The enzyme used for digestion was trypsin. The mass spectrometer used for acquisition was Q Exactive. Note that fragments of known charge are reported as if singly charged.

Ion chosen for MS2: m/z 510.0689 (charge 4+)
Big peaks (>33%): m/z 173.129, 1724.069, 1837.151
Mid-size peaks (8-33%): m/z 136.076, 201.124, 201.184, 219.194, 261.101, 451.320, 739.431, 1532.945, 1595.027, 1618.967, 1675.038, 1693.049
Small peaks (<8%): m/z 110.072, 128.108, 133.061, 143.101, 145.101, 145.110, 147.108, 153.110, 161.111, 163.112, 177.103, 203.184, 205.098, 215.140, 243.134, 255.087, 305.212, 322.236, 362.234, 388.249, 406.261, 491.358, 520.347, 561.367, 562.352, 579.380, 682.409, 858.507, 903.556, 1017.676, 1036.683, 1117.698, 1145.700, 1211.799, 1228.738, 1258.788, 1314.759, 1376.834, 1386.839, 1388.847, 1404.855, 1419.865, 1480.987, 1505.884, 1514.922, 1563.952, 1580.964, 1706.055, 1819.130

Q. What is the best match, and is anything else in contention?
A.
1) SILENLRSK[+304.2054]IQK[+304.2054]: 0.99

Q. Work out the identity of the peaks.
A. a2 (173.129), b2 (201.124), LE-CO internal (215.140), LE internal (243.134), intact tag (305.212), y1 (451.320), y2-H2O (561.367), y2-NH3 (562.352), y2 (579.380), y5 (1211.799), y7 (1480.987), y8 (1595.027), y9-H2O (1706.055), y9 (1724.069), y10-H2O (1819.130), y10 (1837.151)

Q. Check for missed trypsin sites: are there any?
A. Missed cleavages: 2; C-terminal to R7 and K9.